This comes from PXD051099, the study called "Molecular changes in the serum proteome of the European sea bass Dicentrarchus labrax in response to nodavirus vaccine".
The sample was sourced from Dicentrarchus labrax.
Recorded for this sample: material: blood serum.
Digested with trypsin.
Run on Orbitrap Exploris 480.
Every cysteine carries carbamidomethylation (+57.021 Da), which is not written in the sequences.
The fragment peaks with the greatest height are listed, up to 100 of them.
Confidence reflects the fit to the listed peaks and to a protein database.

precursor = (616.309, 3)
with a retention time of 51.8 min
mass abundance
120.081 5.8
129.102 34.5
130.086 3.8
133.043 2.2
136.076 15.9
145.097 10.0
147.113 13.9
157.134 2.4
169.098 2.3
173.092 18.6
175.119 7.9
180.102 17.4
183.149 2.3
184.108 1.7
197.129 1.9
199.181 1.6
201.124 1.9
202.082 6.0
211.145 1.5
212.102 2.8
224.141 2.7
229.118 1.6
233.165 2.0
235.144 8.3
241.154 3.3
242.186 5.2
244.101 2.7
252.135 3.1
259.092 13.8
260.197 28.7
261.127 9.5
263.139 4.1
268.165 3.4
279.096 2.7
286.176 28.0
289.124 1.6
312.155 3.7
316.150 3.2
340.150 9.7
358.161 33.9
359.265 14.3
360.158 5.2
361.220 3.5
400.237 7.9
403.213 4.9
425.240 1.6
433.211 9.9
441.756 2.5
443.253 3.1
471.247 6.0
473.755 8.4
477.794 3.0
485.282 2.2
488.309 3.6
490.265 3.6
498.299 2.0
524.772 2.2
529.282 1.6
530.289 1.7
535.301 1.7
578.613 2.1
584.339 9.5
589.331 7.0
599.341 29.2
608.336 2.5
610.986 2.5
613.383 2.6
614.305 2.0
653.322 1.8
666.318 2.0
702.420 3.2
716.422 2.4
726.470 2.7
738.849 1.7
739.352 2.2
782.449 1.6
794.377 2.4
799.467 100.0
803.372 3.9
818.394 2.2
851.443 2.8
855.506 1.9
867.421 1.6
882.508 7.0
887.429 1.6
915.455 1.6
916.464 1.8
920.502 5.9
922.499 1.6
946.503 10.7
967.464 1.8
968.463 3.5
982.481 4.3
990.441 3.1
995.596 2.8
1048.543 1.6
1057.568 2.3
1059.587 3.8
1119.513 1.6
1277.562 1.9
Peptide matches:
1) LKECCVHGFSLIPMR: fairly confident
Mods: only the fixed ones; Theoretical neutral mass: 1845.9052 Da; Cleavages seen: 9 of 14; From protein: Complement C4B (Chido/Rodgers blood group) (LOC127366977, A0A8C4ES51); Observed mass: 1845.905 Da; Order not fixed by the main ion series: C4-V6, G8-F9, S10-L11, P13-M14
Peaks accounted for:
y1 175.119
y8 920.502
F immonium 120.081
b2 242.186
y3 403.213
y13++ 803.372
y6 716.422
y13-H2O++ 794.377
y9 1057.568
y12++ isotope 739.352
C(cam) immonium 133.043
y14+++ 578.613
b11++ 666.318
y12++ 738.849
y9++ 529.282
y14++ 867.421
Likely co-fragmented peptide: TALM[Oxidation]PIVESVR/2 at m/z 616.34, with b2 173.092, b3 286.176, y3 361.220, b4 433.211, y4 490.265, y5 589.331, y6 702.420, y7 799.467, y8 946.503, y9 1059.587